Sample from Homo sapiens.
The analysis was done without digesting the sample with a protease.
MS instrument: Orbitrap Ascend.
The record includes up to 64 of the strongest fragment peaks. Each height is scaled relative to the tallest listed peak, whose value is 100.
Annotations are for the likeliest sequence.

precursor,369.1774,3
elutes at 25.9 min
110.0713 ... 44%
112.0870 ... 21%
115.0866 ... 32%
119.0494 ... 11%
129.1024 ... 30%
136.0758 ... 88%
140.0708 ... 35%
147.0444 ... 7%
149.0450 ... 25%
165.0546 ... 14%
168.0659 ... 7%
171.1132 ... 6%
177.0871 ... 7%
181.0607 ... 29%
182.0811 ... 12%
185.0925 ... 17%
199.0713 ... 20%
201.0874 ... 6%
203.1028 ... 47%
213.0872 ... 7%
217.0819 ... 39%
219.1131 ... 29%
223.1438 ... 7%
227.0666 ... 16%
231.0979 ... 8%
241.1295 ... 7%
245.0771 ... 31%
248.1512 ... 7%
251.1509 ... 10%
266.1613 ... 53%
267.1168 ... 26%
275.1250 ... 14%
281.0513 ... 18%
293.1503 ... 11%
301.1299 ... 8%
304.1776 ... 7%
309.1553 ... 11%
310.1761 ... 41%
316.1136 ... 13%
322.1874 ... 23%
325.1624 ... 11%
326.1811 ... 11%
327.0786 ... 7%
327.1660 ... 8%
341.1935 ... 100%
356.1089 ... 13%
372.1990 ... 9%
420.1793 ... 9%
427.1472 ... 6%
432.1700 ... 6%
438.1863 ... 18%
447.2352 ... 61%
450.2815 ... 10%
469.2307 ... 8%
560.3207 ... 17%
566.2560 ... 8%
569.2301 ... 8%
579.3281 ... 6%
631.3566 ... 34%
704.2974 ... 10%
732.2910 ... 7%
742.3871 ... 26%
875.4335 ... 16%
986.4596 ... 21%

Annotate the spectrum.
immonium H at 110.0713 | immonium Y at 136.0758 | y(1) at 182.0811 | a(2) at 203.1028 | b(2)-H2O at 213.0872 | b(2) at 231.0979 | y(2)-NH3 at 293.1503 | y(2) at 310.1761 | int DEA at 316.1136 | int AIH at 322.1874 | y(3) at 447.2352 | int AIHK at 450.2815 | y(4) at 560.3207 | y(5) at 631.3566 | y(6)-H2O at 742.3871 | y(7) at 875.4335 | y(8)-H2O at 986.4596

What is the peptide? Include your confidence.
{"TEDEAIHKY": "99%"}

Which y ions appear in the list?
y1, y2, y3, y4, y5 and y7.

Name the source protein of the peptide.
Glutathione reductase, mitochondrial (GSR, P00390), residues 427 to 435.

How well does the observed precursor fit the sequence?
Theoretical m/z = 369.1769, thus error = +1.5 ppm.

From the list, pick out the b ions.
b2.